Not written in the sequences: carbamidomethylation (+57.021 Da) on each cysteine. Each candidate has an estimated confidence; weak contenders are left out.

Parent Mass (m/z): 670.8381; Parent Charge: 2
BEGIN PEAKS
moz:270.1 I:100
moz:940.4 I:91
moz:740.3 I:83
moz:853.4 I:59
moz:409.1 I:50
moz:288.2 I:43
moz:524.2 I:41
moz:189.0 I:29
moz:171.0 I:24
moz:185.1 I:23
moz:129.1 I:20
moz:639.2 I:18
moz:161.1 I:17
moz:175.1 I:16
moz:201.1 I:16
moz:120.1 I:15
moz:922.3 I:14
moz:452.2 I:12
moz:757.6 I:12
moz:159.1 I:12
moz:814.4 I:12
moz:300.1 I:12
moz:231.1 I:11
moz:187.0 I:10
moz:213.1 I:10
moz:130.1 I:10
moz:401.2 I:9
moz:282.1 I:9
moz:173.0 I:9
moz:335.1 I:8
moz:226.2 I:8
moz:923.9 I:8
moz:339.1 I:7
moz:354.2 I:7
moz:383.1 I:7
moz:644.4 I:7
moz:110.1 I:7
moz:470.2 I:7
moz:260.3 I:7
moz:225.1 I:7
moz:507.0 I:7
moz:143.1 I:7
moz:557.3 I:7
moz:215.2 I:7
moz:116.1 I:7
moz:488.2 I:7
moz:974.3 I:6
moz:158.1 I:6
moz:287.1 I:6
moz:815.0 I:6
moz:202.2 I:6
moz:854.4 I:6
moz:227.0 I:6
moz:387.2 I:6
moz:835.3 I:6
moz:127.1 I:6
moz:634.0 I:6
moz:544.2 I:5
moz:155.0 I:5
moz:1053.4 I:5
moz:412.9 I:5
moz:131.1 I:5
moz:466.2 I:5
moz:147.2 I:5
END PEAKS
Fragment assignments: {"120.1": "immonium F", "158.1": "y1-NH3", "161.1": "a2", "171.0": "b2-H2O", "175.1": "y1", "189.0": "b2", "270.1": "b3-H2O", "288.2": "b3", "383.1": "b4-H2O", "401.2": "b4", "409.1": "y3", "470.2": "b5-H2O", "488.2": "b5", "524.2": "y4", "639.2": "y5", "740.3": "y6", "835.3": "y7-H2O", "853.4": "y7", "854.4": "y7 M+1", "922.3": "y8-H2O", "940.4": "y8", "1053.4": "y9"}
Possible sequences:
#1 TSVLSLTDDSFR: high, 99%
Modifications: none
Theoretical neutral mass: 1339.6620 Da
Share of listed intensity explained: 65%
Bonds covered: 9 of 11
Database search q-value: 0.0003
Neutral mass: 1339.662 Da
Stretches of unproven order: T1-S2, S10-F11

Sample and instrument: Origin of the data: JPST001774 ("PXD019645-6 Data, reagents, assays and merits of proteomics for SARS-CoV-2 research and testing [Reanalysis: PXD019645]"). The data also support Vero E6 genome annotation and spectral libraries for DIA and PRM assays of viral proteins. For digestion, trypsin was used. Instrument of acquisition: Orbitrap Fusion Lumos. Low-resolution MS/MS; allow 0.5 m/z on fragment masses.